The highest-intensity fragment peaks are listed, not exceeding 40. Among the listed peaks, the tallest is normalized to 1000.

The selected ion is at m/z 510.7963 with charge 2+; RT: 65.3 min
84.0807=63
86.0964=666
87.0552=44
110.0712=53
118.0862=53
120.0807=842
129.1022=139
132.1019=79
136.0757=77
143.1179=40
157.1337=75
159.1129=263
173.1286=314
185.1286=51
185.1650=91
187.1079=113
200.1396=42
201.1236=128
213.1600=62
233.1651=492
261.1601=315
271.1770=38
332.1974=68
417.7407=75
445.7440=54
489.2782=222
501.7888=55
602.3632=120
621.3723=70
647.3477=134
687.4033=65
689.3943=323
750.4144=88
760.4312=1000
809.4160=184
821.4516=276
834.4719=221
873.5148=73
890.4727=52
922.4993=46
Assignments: {"y1+ +L": 132.1019, "y4+ +SNR": 489.2782, "y5+ +L": 602.3632, "y6+ +S": 689.3943, "y7+ +A": 760.4312, "y8+ +L": 873.5148, "b2+ +FL": 261.1601, "b3+ +A": 332.1974, "y2-NH3+": 271.1770, "a2+": 233.1651, "prec-H2O++": 501.7888, "int. LA-CO": 157.1337, "int. LA": 185.1286, "Imm-L/I": 86.0964, "Imm-N": 87.0552, "Imm-F": 120.0807}
Hits:
* FLASLSNRL	95%
Bond coverage: 6 of 8; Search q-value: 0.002; From protein: Phosphatidylinositol 4-kinase alpha (PI4KA, P42356); Location: 591-599; Precursor neutral mass: 1019.578 Da; Order taken from the database: S6-R8
Likely also present: SLAEGRLYL (2+), giving b2+ 201.1236, y5+ 621.3723, y6+ 750.4144, y7+ 821.4516, b8+ 890.4727

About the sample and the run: Organism(s): Homo sapiens. Experimental condition: run type: fraction series; strain: SK-N-MC expressing HLA-A*02:01; material: cells; health: Ewing sarcoma; treatment: interferon gamma; dose: 100 IU/mL; time: 24 h; extract: HLA class I peptides (bb7.2 immunoprecipitation); fraction: 3. The peptides went into the measurement without being digested by a protease. Fragment spectra were generated by HCD and measured on Orbitrap Fusion.